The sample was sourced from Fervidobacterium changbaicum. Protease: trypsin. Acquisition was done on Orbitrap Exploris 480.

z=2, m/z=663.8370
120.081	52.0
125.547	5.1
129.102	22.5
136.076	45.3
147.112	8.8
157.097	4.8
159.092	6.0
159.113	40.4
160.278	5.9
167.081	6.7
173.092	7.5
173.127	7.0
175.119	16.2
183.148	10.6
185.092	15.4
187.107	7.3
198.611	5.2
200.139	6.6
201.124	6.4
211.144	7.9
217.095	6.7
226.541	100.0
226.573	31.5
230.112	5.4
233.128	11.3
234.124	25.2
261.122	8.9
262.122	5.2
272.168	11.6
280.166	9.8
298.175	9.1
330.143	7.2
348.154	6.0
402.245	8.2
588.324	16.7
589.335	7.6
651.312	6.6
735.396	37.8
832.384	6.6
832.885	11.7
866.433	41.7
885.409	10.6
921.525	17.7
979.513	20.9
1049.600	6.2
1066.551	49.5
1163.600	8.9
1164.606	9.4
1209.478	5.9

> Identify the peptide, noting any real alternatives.
YPSLMFWAGVR, near certain

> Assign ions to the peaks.
175.119: y1+; 402.245: y4+; 588.324: y5+; 735.396: y6+; 866.433: y7+; 979.513: y8+; 1066.551: y9+; 1163.600: y10+; 261.122: b2+; 348.154: b3+; 330.143: b3-H2O+; 233.128: a2+; 129.102: internal-GV-CO; 157.097: internal-GV; 167.081: internal-PS-H2O; 173.127: internal-SL-CO; 185.092: internal-PS; 201.124: internal-SL; 280.166: internal-PSL-H2O; 298.175: internal-PSL; 120.081: F immonium; 136.076: Y immonium; 159.092: W immonium; 1164.606: y10+ M+1

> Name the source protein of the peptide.
Amidohydrolase (CBS1_01165, A0ABX5QUK1), residues 318 to 328.

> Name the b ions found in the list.
b2 and b3.

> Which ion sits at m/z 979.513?
You are looking at y8+ at m/z 979.513, which corresponds to the last 8 residues (LMFWAGVR), charge 1+.